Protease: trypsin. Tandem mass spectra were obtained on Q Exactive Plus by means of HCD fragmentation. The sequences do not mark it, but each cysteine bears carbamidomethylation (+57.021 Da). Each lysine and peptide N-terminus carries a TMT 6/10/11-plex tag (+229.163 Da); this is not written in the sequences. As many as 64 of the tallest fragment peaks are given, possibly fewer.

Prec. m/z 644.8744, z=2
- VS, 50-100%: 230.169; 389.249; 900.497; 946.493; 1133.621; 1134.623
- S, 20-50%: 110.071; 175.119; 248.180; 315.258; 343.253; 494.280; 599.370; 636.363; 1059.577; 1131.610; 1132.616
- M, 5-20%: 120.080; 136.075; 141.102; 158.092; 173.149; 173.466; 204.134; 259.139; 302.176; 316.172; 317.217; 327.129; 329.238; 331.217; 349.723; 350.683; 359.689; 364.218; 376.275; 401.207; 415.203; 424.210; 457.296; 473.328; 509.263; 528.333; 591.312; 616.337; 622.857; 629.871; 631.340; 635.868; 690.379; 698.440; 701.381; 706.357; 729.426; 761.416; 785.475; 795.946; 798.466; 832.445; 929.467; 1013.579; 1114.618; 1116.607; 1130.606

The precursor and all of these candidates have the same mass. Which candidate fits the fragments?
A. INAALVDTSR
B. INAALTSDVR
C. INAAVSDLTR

C
Matched b and y ions by option: 10 for A, 10 for B and 16 for C.

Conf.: 0.99
Explained peaks: 158.09 [y1-NH3]; 175.12 [y1]; 230.17 [intact tag]; 259.14 [y2-NH3]; 315.26 [a1]; 343.25 [b1]; 389.25 [y3]; 457.30 [b2]; 528.33 [b3]; 591.31 [y5]; 599.37 [b4]; 635.87 [precursor-H2O 2+]; 636.36 [precursor-NH3 2+]; 690.38 [y6]; 698.44 [b5]; 761.42 [y7]; 785.48 [b6]; 832.45 [y8]; 900.50 [b7]; 929.47 [y9-NH3]; 946.49 [y9]; 1013.58 [b8]; 1114.62 [b9]